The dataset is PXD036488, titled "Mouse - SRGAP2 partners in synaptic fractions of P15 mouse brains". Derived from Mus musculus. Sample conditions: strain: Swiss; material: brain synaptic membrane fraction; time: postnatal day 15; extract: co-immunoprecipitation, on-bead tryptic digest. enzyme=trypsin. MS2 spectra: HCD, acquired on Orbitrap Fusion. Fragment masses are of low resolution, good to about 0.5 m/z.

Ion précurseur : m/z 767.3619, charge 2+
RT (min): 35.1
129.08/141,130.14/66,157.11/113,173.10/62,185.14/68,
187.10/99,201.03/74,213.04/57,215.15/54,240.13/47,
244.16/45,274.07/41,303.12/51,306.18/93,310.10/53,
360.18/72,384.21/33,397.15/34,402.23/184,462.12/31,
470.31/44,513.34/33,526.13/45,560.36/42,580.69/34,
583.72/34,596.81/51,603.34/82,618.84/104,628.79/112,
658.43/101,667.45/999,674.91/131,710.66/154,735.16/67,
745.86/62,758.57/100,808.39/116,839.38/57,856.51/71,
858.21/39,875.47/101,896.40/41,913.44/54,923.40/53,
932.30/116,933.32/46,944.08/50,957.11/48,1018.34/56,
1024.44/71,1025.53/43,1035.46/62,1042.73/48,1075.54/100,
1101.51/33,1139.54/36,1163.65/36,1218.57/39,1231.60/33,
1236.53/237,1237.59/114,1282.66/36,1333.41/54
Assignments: y2+ (303.12); y3+ (402.23); y7+ (808.39); y8+ (923.40); y9+ (1024.44); y10+ (1139.54); y11+ (1236.53); y11++ (618.84); y12++ (667.45); y13++ (710.66); b2+ (201.03); b12+ (1231.60); y1-H2O+ (129.08); y3-H2O+ (384.21); y11-H2O+ (1218.57); y12-H2O++ (658.43); a2+ (173.10); precursor-H2O++ (758.57); y9+ iso1 (1025.53); y11+ iso1 (1237.59)
Sequence: [Acetyl]-ASPPDTDGFSDVRK (0.99)
Molecular formula: C65H100N18O25; Calculated monoisotopic mass: 1532.7107 Da; Precursor mass error: -0.9 ppm; Intensity explained: 51%; Backbone bonds with an ion: 9 of 13; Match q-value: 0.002; Protein: Insulin receptor substrate 1 (Irs1, P35569); Protein positions: 2-15; Organism: Mus musculus; Neutral mass: 1532.709 Da